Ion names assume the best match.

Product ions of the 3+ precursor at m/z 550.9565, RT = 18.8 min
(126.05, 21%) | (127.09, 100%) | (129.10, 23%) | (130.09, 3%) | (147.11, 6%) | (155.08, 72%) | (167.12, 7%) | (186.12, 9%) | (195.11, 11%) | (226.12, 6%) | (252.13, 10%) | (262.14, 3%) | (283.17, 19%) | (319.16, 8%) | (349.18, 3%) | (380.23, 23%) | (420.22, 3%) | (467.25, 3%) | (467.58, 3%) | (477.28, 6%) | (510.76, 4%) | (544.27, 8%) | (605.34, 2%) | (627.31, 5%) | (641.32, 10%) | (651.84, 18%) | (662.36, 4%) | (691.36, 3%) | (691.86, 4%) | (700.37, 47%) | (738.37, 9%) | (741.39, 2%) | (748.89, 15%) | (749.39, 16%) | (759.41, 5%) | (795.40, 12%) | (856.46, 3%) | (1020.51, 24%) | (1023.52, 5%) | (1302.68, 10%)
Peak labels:
- y1, 147.11
- y2, 262.14
- y11, 1302.68
- y11 2+, 651.84
- y12 2+, 700.37
- y12 3+, 467.25
- b2, 195.11
- b3, 252.13
- b4, 349.18
- y1-H2O, 129.10
- y1-NH3, 130.09
- y12-H2O 2+, 691.36
- y12-NH3 2+, 691.86
- a2, 167.12
- int GPPK, 380.23
- y12 3+ iso1, 467.58
Likeliest peptide: PPGPPKDLHHVDVDK
Chance of being right: 0.90
Modified residues: none | Elemental formula: C74H115N21O22 | Error: -3.0 ppm | Intensity explained: 33% | Backbone bonds with an ion: 5 of 14 | From protein: Titin (TTN, Q8WZ42)

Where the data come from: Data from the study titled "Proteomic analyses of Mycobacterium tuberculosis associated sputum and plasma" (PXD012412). The study's record names Mycobacterium tuberculosis and Homo sapiens. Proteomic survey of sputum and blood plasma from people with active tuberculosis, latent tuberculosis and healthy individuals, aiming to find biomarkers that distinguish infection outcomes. Conditions of this sample: extract: FASP tryptic digest. Protease: trypsin. Acquisition details: instrument Q Exactive, fragmentation HCD.